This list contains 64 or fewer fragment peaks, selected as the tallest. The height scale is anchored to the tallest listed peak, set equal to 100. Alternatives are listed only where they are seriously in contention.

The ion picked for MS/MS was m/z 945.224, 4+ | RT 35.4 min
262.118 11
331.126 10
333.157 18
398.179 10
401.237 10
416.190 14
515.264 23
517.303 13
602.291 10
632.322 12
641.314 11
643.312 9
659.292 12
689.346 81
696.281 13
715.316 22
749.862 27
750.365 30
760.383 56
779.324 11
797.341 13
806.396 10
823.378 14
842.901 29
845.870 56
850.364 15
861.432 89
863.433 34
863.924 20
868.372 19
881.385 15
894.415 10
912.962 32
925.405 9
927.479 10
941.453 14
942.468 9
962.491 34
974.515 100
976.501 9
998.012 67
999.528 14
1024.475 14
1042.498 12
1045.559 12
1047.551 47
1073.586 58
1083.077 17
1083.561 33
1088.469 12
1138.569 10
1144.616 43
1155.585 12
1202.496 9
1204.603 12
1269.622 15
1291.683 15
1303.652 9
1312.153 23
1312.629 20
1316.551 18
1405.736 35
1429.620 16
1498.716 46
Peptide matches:
1. WTQVSGPNATISGADQAVAVVNLPDLDDKTASFSFR 0.90
Elemental formula: C166H257N45O56
Backbone bonds with an ion: 16 of 35
Source protein: Peptidase, M36 (Fungalysin) family (MXAN_3564, Q1D6G9)
Taxon: Myxococcus xanthus
Neutral mass: 3776.867 Da
Order not shown by the fragments: W1-Q3, G6-A9, S12-A14, D15-Q16, P24-A31, S32-R36
Matched peaks: internal SGAD (331.126) | b3-H2O+ (398.179) | b3+ (416.190) | b4+ (515.264) | b5+ (602.291) | b6-H2O+ (641.314) | y5+ (643.312) | y13++ (749.862) | y13++ isotope (750.365) | y14++ (806.396) | y15++ (863.433) | y16++ (912.962) | b9+ (941.453) | y17++ (962.491) | y18++ (998.012) | b10-H2O+ (1024.475) | b10+ (1042.498) | y19++ (1047.551) | y20++ (1083.077) | b11-NH3+ (1138.569) | b11+ (1155.585) | y22++ (1204.603) | y11-NH3+ (1269.622) | y25-NH3++ (1303.652) | y25++ (1312.153) | y13+ (1498.716)
Apparently also in the isolation window: VMFSC[Carbamidomethyl]ATAGYNNINFAVITAGDAEAVK (3+, m/z 945.45): y6+ (632.322) | y7+ (689.346) | b6+ (696.281) | y8+ (760.383) | y9+ (861.432) | b8+ (868.372) | y10+ (974.515) | y11+ (1073.586) | y12+ (1144.616) | b11+ (1202.496) | y13+ (1291.683) | y14+ (1405.736) | b13+ (1429.620)

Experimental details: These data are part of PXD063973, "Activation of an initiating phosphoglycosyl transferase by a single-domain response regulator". Species sampled: Myxococcus xanthus DK 1622. Conditions of this sample: strain: DK1622 background; material: cells. The sample was digested using trypsin. Acquisition: HCD on Orbitrap Exploris 480.